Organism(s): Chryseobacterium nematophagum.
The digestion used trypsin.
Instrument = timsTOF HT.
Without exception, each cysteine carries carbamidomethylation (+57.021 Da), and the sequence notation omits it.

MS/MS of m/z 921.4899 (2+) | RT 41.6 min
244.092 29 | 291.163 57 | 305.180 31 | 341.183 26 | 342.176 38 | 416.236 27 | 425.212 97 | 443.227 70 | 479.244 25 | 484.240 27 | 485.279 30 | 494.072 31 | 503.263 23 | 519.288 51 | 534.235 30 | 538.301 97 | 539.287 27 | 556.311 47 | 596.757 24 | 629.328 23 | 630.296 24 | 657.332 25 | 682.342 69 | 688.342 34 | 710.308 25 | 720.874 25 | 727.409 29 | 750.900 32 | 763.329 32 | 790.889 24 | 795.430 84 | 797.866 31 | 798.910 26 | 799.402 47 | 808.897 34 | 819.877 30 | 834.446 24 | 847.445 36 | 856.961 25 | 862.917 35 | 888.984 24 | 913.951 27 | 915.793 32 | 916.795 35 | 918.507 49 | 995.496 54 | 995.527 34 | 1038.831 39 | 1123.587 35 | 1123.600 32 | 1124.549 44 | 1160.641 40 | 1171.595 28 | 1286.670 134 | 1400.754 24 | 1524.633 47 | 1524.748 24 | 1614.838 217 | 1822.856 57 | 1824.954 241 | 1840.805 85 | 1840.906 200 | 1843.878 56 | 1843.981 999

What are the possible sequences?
{"NLNTIYKAEIYDLSGK": 0.99}

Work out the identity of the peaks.
1614.84	y14
1286.67	y11
538.30	b5-H2O
425.21	b4-H2O
795.43	y7
443.23	b4
682.34	y6
291.16	y3
995.50	y9
918.51	b8
556.31	b5
799.40	y14-NH3 2+
1160.64	b10
342.18	b3
1123.60	y10
750.90	y13 2+
539.29	b5-NH3
798.91	y14-H2O 2+

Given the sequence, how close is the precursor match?
m/z calculated: 921.4858. Resulting error: +4.4 ppm.